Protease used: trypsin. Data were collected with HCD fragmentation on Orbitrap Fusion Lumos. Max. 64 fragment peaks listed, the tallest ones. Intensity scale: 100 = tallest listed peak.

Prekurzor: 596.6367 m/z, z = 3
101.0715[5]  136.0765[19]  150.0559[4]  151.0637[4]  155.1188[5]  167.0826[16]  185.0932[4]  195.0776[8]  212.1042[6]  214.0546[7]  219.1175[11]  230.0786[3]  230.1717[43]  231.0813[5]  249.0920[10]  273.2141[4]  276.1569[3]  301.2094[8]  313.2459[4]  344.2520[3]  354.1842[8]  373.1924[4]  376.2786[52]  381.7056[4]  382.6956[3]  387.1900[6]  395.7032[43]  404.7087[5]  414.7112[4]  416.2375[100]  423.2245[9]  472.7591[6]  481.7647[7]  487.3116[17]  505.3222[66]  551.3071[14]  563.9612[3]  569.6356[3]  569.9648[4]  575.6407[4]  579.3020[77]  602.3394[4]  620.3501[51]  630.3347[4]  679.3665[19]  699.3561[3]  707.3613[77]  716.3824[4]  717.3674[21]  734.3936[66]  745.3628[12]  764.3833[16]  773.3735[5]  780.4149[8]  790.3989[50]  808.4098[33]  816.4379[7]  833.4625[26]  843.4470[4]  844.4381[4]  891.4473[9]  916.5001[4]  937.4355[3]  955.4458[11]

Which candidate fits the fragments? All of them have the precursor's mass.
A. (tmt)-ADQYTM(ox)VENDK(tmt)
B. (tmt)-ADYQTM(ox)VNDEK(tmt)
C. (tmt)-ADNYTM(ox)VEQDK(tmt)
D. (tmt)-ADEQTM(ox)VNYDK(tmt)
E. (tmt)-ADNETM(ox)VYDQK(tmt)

B, sequence (tmt)-ADYQTM(ox)VNDEK(tmt). Tally of matched b and y ions: 8 for A, 11 for B, 3 for C, 3 for D and 3 for E.

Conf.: confident
What each peak is:
b2	416.2375
b4	707.3613
b3	579.3020
y2	505.3222
y4	734.3936
y1	376.2786
y3	620.3501
b5-H2O	790.3989
cleaved tag	230.1717
b5	808.4098
y5	833.4625
y4-NH3	717.3674
a4	679.3665
immonium Y	136.0765
y2-H2O	487.3116
a3	551.3071
b6	955.4458
internal-TM(ox)	249.0920
b6-CH4SO	891.4473
b1	301.2094
a5	780.4149
y5-NH3	816.4379
immonium Q	101.0715
internal-TM(ox)-H2O	231.0813
y4-H2O	716.3824
a1	273.2141
y3-H2O	602.3394
y6-CH4SO	916.5001
internal-ND	230.0786
b6-H2O	937.4355